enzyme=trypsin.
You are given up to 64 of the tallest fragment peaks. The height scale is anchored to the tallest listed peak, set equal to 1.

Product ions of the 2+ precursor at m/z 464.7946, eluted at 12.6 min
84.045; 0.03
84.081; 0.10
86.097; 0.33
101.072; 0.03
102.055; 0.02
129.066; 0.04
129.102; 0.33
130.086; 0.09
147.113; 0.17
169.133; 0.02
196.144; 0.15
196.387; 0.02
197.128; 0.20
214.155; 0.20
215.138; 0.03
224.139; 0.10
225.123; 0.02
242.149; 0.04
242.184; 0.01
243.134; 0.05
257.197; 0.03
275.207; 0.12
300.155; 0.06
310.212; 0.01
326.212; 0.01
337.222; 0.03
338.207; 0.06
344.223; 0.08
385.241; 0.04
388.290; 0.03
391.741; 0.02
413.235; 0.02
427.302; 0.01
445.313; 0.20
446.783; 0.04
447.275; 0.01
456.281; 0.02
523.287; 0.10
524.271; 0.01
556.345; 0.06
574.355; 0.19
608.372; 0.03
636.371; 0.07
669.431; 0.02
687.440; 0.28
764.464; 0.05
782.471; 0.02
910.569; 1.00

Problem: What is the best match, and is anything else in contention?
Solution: QILEGIKK (confidence 99%)

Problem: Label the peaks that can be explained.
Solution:
* 84.05 = immonium E-18
* 84.08 = immonium K-17
* 86.10 = immonium L/I
* 101.07 = a1
* 102.06 = immonium E
* 129.10 = y1-18
* 130.09 = y1-17
* 147.11 = y1
* 214.16 = a2
* 215.14 = int(LE-28)
* 224.14 = b2-18
* 225.12 = b2-17
* 242.15 = b2
* 242.18 = int(IK)
* 243.13 = int(LE)
* 257.20 = y2-18
* 275.21 = y2
* 300.16 = int(LEG)
* 337.22 = b3-18
* 338.21 = b3-17
* 344.22 = y6^2
* 388.29 = y3
* 391.74 = b7^2
* 413.24 = int(ILEG)
* 427.30 = y4-18
* 445.31 = y4
* 456.28 = prec-17^2
* 523.29 = b5-18
* 524.27 = b5-17
* 556.35 = y5-18
* 574.36 = y5
* 636.37 = b6-18
* 669.43 = y6-18
* 687.44 = y6
* 764.46 = b7-18
* 782.47 = b7

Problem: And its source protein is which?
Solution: Peptidyl-prolyl cis-trans isomerase (SMACR_08818, A0A8S8ZGL9), residues 111 to 118.

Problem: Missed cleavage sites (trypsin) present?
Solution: 1 in total, after K7.

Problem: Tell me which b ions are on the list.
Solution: b2 and b7.

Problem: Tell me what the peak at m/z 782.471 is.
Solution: Peak m/z 782.471 -> b7: the first 7 residues (QILEGIK), charge 1+.